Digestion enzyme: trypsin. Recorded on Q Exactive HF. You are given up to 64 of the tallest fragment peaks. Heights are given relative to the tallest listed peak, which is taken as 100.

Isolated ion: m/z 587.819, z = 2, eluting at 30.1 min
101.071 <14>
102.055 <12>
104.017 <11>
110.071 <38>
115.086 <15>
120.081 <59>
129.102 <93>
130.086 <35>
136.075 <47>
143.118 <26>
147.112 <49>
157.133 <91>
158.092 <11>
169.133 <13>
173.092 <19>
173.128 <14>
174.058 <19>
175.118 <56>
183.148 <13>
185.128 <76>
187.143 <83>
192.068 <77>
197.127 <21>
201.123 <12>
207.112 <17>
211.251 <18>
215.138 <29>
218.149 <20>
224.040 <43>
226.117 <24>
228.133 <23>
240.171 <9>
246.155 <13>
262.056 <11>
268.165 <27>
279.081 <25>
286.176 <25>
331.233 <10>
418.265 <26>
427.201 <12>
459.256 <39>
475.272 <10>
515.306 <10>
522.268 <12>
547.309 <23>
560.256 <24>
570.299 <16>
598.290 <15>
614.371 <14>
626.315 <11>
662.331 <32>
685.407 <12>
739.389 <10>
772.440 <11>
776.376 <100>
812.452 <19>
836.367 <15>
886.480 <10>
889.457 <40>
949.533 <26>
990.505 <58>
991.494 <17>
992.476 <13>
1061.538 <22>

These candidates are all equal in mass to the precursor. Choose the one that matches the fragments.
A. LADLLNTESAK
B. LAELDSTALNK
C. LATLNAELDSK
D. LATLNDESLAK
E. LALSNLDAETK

D, peptide LATLNDESLAK.

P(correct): 99%
What each peak is:
imm E 102.055
y1-H2O 129.102
y1-NH3 130.086
y1 147.112
a2 157.133
b2 185.128
y2-NH3 201.123
y2 218.149
b3-H2O 268.165
b3 286.176
y3 331.233
y4 418.265
y10-H2O 2+ 522.268
y5 547.309
y6 662.331
y7 776.376
y8 889.457
y9 990.505
y10 1061.538